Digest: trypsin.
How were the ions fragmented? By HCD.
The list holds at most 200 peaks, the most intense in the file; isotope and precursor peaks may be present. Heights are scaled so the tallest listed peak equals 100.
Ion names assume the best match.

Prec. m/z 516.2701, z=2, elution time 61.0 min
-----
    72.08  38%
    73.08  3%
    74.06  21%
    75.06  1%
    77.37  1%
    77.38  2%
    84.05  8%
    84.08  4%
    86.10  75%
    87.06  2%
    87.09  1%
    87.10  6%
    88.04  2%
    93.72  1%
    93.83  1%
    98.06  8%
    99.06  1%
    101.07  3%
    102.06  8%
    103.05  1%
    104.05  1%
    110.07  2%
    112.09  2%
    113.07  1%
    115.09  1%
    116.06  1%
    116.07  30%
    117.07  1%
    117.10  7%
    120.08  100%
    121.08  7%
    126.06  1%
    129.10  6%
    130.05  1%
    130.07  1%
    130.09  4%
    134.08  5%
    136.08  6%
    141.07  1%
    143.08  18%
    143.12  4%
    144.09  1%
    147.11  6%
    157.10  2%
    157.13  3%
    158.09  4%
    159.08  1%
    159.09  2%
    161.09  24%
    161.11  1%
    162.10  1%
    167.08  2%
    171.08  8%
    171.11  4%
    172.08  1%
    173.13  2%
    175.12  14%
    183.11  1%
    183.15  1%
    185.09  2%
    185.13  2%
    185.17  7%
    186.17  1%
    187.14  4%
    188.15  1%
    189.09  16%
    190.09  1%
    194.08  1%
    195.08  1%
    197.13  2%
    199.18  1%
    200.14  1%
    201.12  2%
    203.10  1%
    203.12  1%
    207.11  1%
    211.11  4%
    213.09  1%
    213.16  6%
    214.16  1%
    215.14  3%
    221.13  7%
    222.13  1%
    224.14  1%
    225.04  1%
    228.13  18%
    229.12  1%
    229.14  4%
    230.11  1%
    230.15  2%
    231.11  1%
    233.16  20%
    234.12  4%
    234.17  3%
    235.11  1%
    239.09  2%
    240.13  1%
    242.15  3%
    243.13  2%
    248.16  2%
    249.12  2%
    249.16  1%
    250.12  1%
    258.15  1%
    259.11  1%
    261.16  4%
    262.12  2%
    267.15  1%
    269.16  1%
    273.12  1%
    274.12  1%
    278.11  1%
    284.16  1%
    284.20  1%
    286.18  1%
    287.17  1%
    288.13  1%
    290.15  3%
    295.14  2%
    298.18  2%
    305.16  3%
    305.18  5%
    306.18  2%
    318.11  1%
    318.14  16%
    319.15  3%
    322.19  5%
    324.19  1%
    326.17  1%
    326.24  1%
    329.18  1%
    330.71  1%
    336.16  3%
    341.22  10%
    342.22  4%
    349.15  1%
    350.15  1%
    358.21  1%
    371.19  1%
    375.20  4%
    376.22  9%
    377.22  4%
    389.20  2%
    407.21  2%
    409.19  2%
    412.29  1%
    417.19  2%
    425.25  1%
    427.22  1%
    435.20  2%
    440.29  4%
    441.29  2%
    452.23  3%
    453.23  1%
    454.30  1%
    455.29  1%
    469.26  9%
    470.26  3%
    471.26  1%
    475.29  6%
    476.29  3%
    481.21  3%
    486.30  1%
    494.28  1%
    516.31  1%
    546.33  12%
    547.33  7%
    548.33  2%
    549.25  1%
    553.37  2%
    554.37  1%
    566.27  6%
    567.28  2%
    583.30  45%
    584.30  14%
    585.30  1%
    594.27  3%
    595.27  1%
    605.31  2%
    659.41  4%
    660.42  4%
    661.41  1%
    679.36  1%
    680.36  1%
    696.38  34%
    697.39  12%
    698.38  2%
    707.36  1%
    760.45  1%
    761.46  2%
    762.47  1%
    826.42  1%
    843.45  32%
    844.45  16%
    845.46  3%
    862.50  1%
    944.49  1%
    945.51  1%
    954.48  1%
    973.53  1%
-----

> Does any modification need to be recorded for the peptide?
Negative.

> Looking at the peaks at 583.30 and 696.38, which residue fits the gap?
Between the peaks lies a gap of 113.08, matching leucine or isoleucine (L/I), for which the residue mass is 113.08.

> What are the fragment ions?
* 175.12 = y1+ +R
* 322.19 = y2+ +F
* 469.26 = y3+ +F
* 583.30 = y4+ +N
* 696.38 = y5+ +I
* 843.45 = y6+ +F
* 189.09 = b2+ +ST
* 336.16 = b3+ +F
* 158.09 = y1-NH3+
* 305.16 = y2-NH3+
* 452.23 = y3-NH3+
* 566.27 = y4-NH3+
* 679.36 = y5-NH3+
* 826.42 = y6-NH3+
* 171.08 = b2-H2O+
* 318.14 = b3-H2O+
* 161.09 = a2+
* 221.13 = int(TF-CO)
* 231.11 = int(TF-H2O)
* 233.16 = int(FI-CO)
* 234.12 = int(NF-CO)
* 249.12 = int(TF)
* 261.16 = int(FI)
* 262.12 = int(NF)
* 267.15 = int(FF-CO)
* 295.14 = int(FF)
* 375.20 = int(FIN)
* 74.06 = imm. T
* 86.10 = imm. L/I
* 87.06 = imm. N
* 112.09 = imm. R-NH3
* 120.08 = imm. F
* 75.06 = imm. T 13C
* 87.10 = imm. L/I 13C
* 121.08 = imm. F 13C
* 162.10 = a2+ 13C
* 172.08 = b2-H2O+ 13C
* 190.09 = b2+ 13C
* 222.13 = int(TF-CO) 13C
* 234.17 = int(FI-CO) 13C
* 319.15 = b3-H2O+ 13C
* 453.23 = y3-NH3+ 13C
* 470.26 = y3+ 13C
* 471.26 = y3+ 13C2
* 567.28 = y4-NH3+ 13C
* 584.30 = y4+ 13C
* 585.30 = y4+ 13C2
* 680.36 = y5-NH3+ 13C
* 697.39 = y5+ 13C
* 698.38 = y5+ 13C2
* 844.45 = y6+ 13C
* 845.46 = y6+ 13C2

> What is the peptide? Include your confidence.
STFINFFR
ID confidence: very high
Further peaks fit a co-eluting peptide: VQLVIETTLAVAGTK (3+), giving y1+ 147.11, b2+ 228.13, y2+ 248.16, y3+ 305.18, b3+ 341.22, y4+ 376.22, b4+ 440.29, y5+ 475.29, y6+ 546.33, b5+ 553.37, y7+ 659.41, y8+ 760.45